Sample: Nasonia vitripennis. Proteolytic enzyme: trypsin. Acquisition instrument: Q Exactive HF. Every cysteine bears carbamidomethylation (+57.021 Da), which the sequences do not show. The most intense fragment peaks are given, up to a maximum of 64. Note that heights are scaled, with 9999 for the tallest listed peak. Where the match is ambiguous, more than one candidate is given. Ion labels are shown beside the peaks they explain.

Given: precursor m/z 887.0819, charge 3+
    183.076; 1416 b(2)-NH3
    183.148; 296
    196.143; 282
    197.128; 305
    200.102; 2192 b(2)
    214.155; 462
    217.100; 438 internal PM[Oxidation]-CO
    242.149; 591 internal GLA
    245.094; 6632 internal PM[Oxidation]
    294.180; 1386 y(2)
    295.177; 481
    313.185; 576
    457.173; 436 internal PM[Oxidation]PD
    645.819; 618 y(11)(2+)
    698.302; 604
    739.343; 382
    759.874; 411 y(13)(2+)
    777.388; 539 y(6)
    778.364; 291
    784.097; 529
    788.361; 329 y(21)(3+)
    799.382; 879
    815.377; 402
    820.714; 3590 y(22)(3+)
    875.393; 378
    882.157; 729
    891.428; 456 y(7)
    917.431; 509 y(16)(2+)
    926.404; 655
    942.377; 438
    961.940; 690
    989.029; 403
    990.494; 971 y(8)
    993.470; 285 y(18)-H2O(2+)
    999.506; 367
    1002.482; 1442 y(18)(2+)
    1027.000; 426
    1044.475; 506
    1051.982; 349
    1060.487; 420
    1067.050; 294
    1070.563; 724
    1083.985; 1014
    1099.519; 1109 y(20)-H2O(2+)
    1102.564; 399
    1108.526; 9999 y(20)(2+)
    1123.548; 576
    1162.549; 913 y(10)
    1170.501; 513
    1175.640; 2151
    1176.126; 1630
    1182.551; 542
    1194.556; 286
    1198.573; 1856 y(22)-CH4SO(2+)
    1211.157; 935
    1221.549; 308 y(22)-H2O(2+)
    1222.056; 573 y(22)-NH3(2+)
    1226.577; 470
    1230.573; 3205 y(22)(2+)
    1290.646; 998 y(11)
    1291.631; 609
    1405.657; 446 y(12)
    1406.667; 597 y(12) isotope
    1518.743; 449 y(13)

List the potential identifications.
AQPM[Oxidation]PDGLAEDIDKGDVNPRDDFK (prob. 99%)